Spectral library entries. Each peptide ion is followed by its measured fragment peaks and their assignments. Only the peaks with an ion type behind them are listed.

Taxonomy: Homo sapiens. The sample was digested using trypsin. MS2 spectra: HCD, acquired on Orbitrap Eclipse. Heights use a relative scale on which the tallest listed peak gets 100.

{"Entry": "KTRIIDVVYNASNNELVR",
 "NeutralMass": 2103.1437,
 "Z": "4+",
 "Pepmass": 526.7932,
 "ms2": [[136.075, 12, "Y immonium"], [175.118, 11, "y(1)"], [274.186, 7, "y(2)"], [387.269, 10, "y(3)"], [413.761, 7, "b(7)²⁺"], [463.295, 13, "b(8)²⁺"], [516.314, 6, "y(4)"], [544.828, 9, "b(9)²⁺"], [601.846, 12, "b(10)²⁺"], [630.354, 10, "y(5)"], [637.364, 5, "b(11)²⁺"], [727.375, 4, "y(6)-NH3"], [744.401, 10, "y(6)"], [814.408, 100, "y(7)-NH3"], [826.523, 4, "b(7)"], [831.433, 9, "y(7)"], [925.582, 7, "b(8)"]]}
Confidence: very strong

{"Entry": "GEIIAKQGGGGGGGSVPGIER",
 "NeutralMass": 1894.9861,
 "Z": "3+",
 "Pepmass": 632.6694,
 "ms2": [[159.076, 6, "a(2)"], [175.119, 5, "y(1)"], [187.071, 15, "b(2)"], [200.140, 3, "int AK"], [272.161, 5, "a(3)"], [286.163, 25, "y(5)²⁺"], [300.155, 24, "b(3)"], [304.161, 3, "y(2)"], [413.237, 3, "b(4)"], [441.278, 4, "int IAKQ"], [474.267, 7, "y(4)"], [571.319, 100, "y(5)"], [626.666, 3, "prec-H2O³⁺"], [670.384, 9, "y(6)"], [706.867, 16, "y(16)²⁺"], [742.384, 30, "y(17)²⁺"], [757.424, 9, "y(7)"], [798.926, 22, "y(18)²⁺"], [814.430, 8, "y(8)"], [846.947, 3, "y(19)-NH3²⁺"], [855.464, 9, "y(19)²⁺"], [871.457, 7, "y(9)"], [928.484, 5, "y(10)"], [985.497, 4, "y(11)"], [1099.556, 3, "y(13)"], [1156.567, 10, "y(14)"], [1208.602, 6, "b(15)-H2O"], [1284.621, 6, "y(15)"]]}
Confidence: very strong